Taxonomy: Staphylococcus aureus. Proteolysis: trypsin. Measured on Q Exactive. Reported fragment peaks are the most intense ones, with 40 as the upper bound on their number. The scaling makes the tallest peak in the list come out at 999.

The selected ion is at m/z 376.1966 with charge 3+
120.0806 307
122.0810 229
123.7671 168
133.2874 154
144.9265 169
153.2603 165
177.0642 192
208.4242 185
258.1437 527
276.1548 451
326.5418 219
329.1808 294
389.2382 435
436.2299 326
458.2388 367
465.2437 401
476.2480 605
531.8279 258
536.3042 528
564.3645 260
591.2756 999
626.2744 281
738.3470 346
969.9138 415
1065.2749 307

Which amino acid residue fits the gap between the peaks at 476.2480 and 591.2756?
Peak-to-peak difference 115.0276; matches aspartate (D), residue mass 115.0269.

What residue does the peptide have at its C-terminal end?
K = lysine.

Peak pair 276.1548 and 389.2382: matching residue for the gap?
A residue mass of 113.0841, that of leucine or isoleucine (L/I), matches the observed gap of 113.0834.

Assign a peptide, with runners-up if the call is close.
KAEFDFIEK
Estimated confidence: confident

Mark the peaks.
- 591.2756: b(5)
- 476.2480: b(4)
- 536.3042: y(4)
- 258.1437: y(2)-H2O
- 276.1548: y(2)
- 389.2382: y(3)
- 458.2388: b(4)-H2O
- 738.3470: b(6)
- 120.0806: immonium F
- 329.1808: b(3)